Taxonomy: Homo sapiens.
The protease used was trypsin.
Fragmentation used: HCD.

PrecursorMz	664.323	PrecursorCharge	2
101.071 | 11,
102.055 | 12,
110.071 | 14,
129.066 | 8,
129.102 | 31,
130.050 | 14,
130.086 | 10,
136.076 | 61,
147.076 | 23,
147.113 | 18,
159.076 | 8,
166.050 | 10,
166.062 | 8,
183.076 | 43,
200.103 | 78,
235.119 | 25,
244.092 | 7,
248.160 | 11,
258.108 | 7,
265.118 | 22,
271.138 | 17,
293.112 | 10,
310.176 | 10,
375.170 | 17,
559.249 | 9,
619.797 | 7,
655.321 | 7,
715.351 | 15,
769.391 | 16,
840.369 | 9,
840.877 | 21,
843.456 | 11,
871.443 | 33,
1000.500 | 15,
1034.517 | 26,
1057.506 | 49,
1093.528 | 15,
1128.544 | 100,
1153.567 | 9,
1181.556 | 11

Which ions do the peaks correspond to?
147.08 is y1 +Q, 375.17 is y3 +PM, 559.25 is y5 +PS, 715.35 is y6 +R, 871.44 is y8 +GV, 1000.50 is y9 +E, 1057.51 is y10 +G, 1128.54 is y11 +A, 200.10 is b2 +AQ, 271.14 is b3 +A, 769.39 is b8, 1181.56 is b12, 129.07 is y1-H2O, 130.05 is y1-NH3, 619.80 is y12-H2O²⁺, 183.08 is b2-NH3, 1153.57 is a12, 655.32 is p-H2O²⁺, 244.09 is GEG internal, 258.11 is AGE internal, 101.07 is immonium Q, 102.06 is immonium E

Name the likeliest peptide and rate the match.
AQAGEGVRPSPMQ
ID confidence: almost certain
Other contenders: none

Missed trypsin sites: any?
Count: 0.